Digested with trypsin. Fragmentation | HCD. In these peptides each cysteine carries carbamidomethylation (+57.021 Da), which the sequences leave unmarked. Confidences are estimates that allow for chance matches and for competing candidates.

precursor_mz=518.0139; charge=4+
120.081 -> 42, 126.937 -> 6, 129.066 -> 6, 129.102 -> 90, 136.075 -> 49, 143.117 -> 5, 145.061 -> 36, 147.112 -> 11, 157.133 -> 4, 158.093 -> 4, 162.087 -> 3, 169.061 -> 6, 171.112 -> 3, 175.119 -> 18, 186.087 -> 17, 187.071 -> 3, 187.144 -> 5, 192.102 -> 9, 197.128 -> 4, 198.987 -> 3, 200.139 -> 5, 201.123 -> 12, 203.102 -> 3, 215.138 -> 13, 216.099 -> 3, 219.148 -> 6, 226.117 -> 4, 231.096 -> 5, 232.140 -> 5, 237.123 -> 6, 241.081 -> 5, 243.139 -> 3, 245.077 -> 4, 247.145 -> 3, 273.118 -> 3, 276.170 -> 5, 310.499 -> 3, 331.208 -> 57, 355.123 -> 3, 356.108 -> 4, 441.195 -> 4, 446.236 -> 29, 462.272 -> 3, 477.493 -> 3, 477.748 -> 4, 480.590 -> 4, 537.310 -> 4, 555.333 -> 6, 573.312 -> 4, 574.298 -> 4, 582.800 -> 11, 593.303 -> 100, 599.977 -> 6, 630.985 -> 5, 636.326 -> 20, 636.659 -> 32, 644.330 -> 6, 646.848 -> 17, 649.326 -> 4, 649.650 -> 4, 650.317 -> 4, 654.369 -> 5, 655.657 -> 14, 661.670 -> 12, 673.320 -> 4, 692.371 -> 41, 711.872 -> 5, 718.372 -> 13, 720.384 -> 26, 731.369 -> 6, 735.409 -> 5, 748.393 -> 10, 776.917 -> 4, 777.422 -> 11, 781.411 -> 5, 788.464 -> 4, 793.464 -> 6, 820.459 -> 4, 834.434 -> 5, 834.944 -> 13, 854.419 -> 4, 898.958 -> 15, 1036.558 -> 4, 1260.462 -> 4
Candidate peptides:
#1 SGQEDIFKETNKVFDVGR, 99%
PTMs: none; Chemical formula: C90H141N25O31; Calculated monoisotopic mass: 2068.0225 Da; Error: +1.9 ppm; Explained intensity: 49%; Cleavages seen: 14 of 17; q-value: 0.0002; Order not shown by the fragments: S1-G2, E9-N11
Peak annotations: 120.08 immonium F, 145.06 b2, 158.09 y1-NH3, 175.12 y1, 186.09 int GQ, 203.10 int ET-CO, 216.10 int TN, 219.15 int VF-CO, 231.10 int ET, 232.14 y2, 245.08 int ED, 247.15 int VF, 273.12 b3, 276.17 int FK, 331.21 y3, 446.24 y4, 480.59 y12(3+), 582.80 y10(2+), 593.30 y5, 646.85 y11(2+), 692.37 y6, 711.87 y12-NH3(2+), 720.38 y12(2+), 776.92 y13(2+), 820.46 y7, 834.43 y14(2+), 898.96 y15(2+)